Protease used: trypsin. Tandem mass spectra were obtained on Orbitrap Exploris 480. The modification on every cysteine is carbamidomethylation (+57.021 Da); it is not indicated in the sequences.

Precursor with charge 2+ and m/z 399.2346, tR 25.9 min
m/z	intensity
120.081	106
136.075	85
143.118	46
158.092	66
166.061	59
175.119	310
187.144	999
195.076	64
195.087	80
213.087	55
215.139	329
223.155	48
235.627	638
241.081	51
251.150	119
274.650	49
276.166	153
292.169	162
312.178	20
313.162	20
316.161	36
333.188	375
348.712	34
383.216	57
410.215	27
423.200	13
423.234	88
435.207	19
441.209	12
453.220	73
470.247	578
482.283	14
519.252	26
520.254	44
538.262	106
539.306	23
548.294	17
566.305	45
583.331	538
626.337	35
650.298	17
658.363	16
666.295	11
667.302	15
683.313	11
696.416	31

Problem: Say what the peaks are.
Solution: 175.12 is y1, 276.17 is y2, 333.19 is y3, 470.25 is y4, 235.63 is y4²⁺, 583.33 is y5, 292.17 is y5²⁺, 696.42 is y6, 348.71 is y6²⁺, 215.14 is b2, 312.18 is b6²⁺, 158.09 is y1-NH3, 316.16 is y3-NH3, 453.22 is y4-NH3, 566.31 is y5-NH3, 187.14 is a2, 195.09 is int(HG), 223.16 is int(LH-CO), 251.15 is int(LH)

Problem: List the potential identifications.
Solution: TLLHGTR - 98%
Likely interfering peptide: THTTMSGVAHR, 3+, precursor 399.86. Ions: 383.22 is y3, 441.21 is b4, 482.28 is y4, 539.31 is y5, 626.34 is y6